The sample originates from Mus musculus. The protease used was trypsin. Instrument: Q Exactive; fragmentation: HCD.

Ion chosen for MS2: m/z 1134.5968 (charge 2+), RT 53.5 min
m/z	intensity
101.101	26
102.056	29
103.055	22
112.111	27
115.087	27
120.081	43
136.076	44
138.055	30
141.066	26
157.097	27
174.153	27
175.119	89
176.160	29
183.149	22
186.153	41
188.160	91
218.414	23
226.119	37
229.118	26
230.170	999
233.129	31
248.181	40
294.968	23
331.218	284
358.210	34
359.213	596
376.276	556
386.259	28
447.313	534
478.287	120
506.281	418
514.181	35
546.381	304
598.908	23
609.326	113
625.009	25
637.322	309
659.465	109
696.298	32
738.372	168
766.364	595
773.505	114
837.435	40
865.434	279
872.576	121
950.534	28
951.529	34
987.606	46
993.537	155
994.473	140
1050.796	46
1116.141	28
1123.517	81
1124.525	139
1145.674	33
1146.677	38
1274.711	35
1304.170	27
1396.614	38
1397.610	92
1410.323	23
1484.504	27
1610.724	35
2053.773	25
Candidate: [TMT6plex]-EFMEVEEGTDVNIVAK[TMT6plex] (prob. 99%)
PTMs: a TMT 6/10/11-plex tag on the N-terminus and a TMT 6/10/11-plex tag on K16 | Chemical formula: C94[13C]8H164N20[15N]2O33S | Calculated monoisotopic mass: 2267.1761 Da | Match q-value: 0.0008 | Protein: Titin (Ttn, A2ASS6) | Species: Mus musculus | Order not shown by the fragments: G8-T9
Peaks accounted for:
Imm-E 102.056
Imm-F 120.081
int(EV) 229.118
whole tag 230.170
a(1) 331.218
b(1) 359.213
y(1) 376.276
y(2) 447.313
a(2) 478.287
b(2) 506.281
y(3) 546.381
a(3) 609.326
b(3) 637.322
y(4) 659.465
a(4) 738.372
b(4) 766.364
y(5) 773.505
a(5) 837.435
b(5) 865.434
y(6) 872.576
y(7) 987.606
b(6) 994.473
b(7) 1123.517
y(9) 1145.674
y(9) iso1 1146.677
y(10) 1274.711
b(10) 1396.614